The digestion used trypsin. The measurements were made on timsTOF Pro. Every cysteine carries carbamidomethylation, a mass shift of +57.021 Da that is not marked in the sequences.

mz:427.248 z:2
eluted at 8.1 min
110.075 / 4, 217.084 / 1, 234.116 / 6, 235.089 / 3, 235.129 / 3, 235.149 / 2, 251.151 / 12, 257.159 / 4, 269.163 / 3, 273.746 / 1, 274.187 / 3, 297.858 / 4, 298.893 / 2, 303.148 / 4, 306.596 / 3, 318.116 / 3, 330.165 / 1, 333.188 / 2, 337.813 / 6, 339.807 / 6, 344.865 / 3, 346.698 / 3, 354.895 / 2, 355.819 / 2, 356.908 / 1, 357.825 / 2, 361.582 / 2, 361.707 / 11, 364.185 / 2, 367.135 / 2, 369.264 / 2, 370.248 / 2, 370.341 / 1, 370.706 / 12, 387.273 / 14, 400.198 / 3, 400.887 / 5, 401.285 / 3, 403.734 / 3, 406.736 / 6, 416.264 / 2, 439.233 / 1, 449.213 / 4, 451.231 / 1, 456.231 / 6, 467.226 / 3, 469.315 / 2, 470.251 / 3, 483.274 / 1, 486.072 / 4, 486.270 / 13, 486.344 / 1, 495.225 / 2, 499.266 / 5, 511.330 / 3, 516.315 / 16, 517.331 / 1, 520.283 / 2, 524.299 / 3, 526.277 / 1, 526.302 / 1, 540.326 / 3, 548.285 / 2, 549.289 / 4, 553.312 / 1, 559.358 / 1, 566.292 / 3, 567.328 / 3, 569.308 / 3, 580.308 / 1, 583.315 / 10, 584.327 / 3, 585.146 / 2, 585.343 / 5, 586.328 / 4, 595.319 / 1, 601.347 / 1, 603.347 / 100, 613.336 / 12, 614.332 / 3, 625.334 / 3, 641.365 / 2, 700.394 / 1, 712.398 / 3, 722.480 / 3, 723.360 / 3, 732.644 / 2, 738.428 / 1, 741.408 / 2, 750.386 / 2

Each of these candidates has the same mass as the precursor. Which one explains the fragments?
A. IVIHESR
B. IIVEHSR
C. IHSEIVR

Select C (IHSEIVR). The counts of b and y ions that match are 1 for A, 1 for B and 9 for C.

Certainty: 98%
Marked peaks:
m/z 217.084: SE internal
m/z 234.116: b4 2+
m/z 251.151: b2
m/z 257.159: y2-NH3
m/z 274.187: y2
m/z 330.165: SEI internal
m/z 361.707: y6-H2O 2+
m/z 369.264: y3-H2O
m/z 370.248: y3-NH3
m/z 370.706: y6 2+
m/z 387.273: y3
m/z 439.233: a4
m/z 449.213: b4-H2O
m/z 467.226: b4
m/z 516.315: y4
m/z 580.308: b5
m/z 585.343: y5-H2O
m/z 586.328: y5-NH3
m/z 603.347: y5